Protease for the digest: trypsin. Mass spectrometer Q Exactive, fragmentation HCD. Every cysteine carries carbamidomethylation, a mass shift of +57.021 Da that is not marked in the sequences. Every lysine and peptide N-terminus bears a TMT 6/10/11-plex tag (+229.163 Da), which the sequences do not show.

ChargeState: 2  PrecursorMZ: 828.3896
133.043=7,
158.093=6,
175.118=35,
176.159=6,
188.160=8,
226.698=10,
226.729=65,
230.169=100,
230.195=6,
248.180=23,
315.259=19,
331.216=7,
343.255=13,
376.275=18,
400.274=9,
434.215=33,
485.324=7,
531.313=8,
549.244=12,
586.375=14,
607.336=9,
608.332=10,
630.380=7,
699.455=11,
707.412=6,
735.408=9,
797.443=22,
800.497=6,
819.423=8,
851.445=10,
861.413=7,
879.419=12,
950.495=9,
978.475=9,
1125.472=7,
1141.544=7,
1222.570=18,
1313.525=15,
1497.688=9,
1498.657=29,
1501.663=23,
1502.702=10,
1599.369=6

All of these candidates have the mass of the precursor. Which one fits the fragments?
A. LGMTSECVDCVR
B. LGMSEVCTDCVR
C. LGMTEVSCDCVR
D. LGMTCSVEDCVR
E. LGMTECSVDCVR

D, i.e. LGMTCSVEDCVR. Number of matched b and y ions: 9 for A, 9 for B, 9 for C, 11 for D and 9 for E.

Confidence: almost certain, 99%
Assigned peaks:
133.04  imm C(cam)
158.09  y1-NH3
175.12  y1
230.17  intact tag
315.26  a1
343.26  b1
400.27  b2
434.22  y3
531.31  b3
549.24  y4
861.41  b6-H2O
879.42  b6
950.50  a7
978.48  b7
1125.47  y9
1222.57  b9
1313.53  y11